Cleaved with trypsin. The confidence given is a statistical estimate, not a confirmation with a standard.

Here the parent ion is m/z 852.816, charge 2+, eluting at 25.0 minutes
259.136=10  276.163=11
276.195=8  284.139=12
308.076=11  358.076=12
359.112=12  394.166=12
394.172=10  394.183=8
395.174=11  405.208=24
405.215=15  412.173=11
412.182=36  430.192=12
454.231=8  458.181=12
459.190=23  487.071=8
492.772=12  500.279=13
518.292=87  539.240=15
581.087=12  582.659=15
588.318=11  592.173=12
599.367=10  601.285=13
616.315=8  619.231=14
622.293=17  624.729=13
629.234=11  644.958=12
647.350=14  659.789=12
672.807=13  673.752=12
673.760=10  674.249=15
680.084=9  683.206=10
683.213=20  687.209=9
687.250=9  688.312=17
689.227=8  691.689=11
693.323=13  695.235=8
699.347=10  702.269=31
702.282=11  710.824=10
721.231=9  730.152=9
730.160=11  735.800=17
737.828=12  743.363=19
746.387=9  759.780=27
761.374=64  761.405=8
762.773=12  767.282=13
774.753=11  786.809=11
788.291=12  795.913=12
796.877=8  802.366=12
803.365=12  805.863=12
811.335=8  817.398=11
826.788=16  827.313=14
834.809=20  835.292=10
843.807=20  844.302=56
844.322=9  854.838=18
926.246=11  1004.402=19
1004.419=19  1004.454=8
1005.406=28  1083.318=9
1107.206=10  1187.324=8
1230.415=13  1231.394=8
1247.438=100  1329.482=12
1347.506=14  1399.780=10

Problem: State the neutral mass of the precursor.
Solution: The value is 1703.617 Da, the product of (m/z − 1.00728) and 2.

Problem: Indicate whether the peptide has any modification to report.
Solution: Yep: phosphorylation on Y6 and phosphorylation on Y7.

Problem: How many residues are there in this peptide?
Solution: Residue count: 13.

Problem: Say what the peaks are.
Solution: 276.163: y2+ | 405.208: y3+ | 518.292: y4+ | 761.374: y6+ | 1004.402: y7+ | 1247.438: y8+ | 673.760: y9++ | 702.269: y10++ | 759.780: y11++ | 788.291: y12++ | 458.181: b5+ | 1187.324: b9+ | 259.136: y2-NH3+ | 500.279: y4-H2O+ | 743.363: y6-H2O+ | 1230.415: y8-NH3+ | 1329.482: y9-NH3+ | 683.206: b6-H2O+ | 926.246: b7-H2O+ | 430.192: a5+ | 843.807: prec-H2O++ | 844.302: prec-NH3++ | 730.152: internal Y(ph)Y(ph)NE

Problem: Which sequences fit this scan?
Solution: EGDGVY(ph)Y(ph)NELETR, confident, 99%